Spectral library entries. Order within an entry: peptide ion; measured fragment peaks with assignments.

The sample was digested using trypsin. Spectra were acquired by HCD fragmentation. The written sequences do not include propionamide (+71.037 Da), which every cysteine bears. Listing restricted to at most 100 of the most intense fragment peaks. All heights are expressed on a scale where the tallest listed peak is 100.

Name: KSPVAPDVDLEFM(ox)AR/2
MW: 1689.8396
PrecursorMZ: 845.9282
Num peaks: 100
120.0809 12 immonium F
129.1022 60
130.0855 7
136.0755 51
147.1125 15
159.0913 6
169.1331 31
175.1189 23 y1
183.1120 5
183.1477 5
185.0918 9
197.1282 40
198.1230 7 b2-18
211.3511 5
213.0856 6
214.9915 5
216.1335 10 b2
228.1337 6
233.1275 5
243.1326 5
244.0917 5
246.1797 7
261.1562 5
266.1486 10 internal SPV-18
268.1648 60 internal PVA
269.1646 5
270.1793 5
277.1527 7
282.1793 6
284.1583 18 internal SPV
297.1065 6
305.1489 27
325.1858 5
327.2002 5
333.2136 19
343.1957 7
345.2133 8
351.2387 8
355.1971 29 internal SPVA
367.2318 5
368.2296 18
372.2302 9
385.2549 31
390.2362 7
400.2222 21
412.2517 6 b4
418.2329 20
428.2873 8
438.2702 9
446.2932 7
455.2924 6 a5
456.2803 26
461.1976 7
465.2845 9 b5-18
466.2651 7 b5-17
483.2914 24 b5
513.3053 9
531.3109 6
540.2577 7 y4
569.3655 12
582.3289 15
583.3223 5
600.3412 13
604.7838 14 y10^2
640.2999 16 y11^2
669.3026 5 y5
706.3579 7 y13-64^2
718.3804 6 y6-64
732.4317 9
738.3603 25 y13^2
776.3782 7
777.3832 9
782.3856 17 y6
812.4183 5
813.4150 6
813.9269 21 parent-64^2
827.4548 18
828.4253 20
849.4705 13
849.9674 17
897.4104 12 y7
909.4501 5 b9
913.4614 7
914.4802 10
932.4808 8 y8-64
956.0184 5
996.4756 11 y8
999.5365 5
1047.4924 5
1111.4950 5 y9
1144.5626 60 y10-64
1208.5601 100 y10
1215.5975 24 y11-64
1279.5974 33 y11
1294.6509 5
1378.6410 6 y12
1393.7260 6
1411.7219 9 y13-64
1412.7024 5
1475.7096 10 y13
Reliability: near certain

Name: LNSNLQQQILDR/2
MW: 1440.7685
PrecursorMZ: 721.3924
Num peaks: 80
101.0717 6 immonium Q
120.0808 20
122.0814 7
123.2876 6
129.1024 26
130.0862 8
136.0758 26
141.1009 7
147.1126 10
150.7223 6
158.0928 6 y1-17
169.0968 7
169.1329 7
171.6315 6
174.0879 17 internal NS-28
174.8050 7
175.1188 100 y1
183.1131 33
185.1286 8
185.1646 8
200.1392 23 a2
202.0821 59 internal NS
211.1079 29 b2-17
214.1181 12
227.1056 7
227.1741 8 internal IL
228.1340 71 b2
248.1604 9
257.1274 10
290.1455 45 y2
296.1963 7
297.1555 18 b3-18
298.1413 17 b3-17
301.2512 12
315.1657 40 b3
316.1240 9 internal NSN
367.1624 13
384.1856 6
386.2027 7 y3-17
394.1711 16
395.1590 7
403.2304 63 y3
411.1968 11 b4-18
412.1817 30 b4-17
425.9799 6
429.2087 23 b4
480.2436 11
497.2699 14
514.2985 10 a5
516.3139 33 y4
525.2675 13 b5-17
542.2923 14 b5
627.3480 14 y5-17
632.6918 6
636.3129 6
644.3730 42 y5
644.5851 6
670.3559 6 b6
700.4896 6
755.3966 16 y6-17
756.3892 10
772.4277 77 y6
783.4479 11
815.4048 12
882.4710 12 y7-18
883.4641 31 y7-17
900.4911 92 y7
910.4640 15
933.4690 7
937.0933 7
1013.5747 44 y8
1030.5337 22
1117.5698 12
1127.6163 33 y9
1197.6227 10 y10-17
1214.6404 51 y10
1235.3938 7
1323.6145 7
1339.6580 11
1340.6537 18
Reliability: near certain